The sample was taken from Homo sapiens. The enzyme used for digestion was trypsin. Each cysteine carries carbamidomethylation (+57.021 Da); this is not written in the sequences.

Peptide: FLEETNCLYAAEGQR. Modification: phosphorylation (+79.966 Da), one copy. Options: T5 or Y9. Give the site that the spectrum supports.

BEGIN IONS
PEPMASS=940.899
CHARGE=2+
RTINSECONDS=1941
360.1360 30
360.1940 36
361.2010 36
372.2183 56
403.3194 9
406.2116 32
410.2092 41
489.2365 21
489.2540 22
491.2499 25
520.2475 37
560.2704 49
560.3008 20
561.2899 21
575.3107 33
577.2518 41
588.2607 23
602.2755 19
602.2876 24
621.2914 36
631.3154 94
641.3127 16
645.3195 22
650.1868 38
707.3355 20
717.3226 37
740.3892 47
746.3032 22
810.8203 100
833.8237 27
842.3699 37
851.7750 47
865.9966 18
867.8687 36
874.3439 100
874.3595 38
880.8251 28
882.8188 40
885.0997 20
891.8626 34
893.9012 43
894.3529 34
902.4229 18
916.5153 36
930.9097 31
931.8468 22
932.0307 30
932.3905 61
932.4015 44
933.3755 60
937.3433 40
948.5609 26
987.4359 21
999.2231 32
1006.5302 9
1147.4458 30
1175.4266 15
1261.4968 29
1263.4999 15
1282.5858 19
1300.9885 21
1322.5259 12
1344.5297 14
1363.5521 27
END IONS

Supporting ion data: y7 at 874.3439, b7 at 894.3529 and y9 at 1147.4458. Fit: Y9, not T5. Y9 carries the modification: FLEETNCLY(ph)AAEGQR.

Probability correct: 0.99
Fragment matches:
ion	m/z
y3	360.1940
y4	489.2365
y5	560.2704
y6	631.3154
y7	874.3439
y8	987.4359
y9	1147.4458
y10	1261.4968
y12(2+)	746.3032
y13(2+)	810.8203
b7	894.3529
y11-18	1344.5297
b5-18	602.2876
b6-17	717.3226
precursor-17(2+)	932.3905
internal EET	360.1360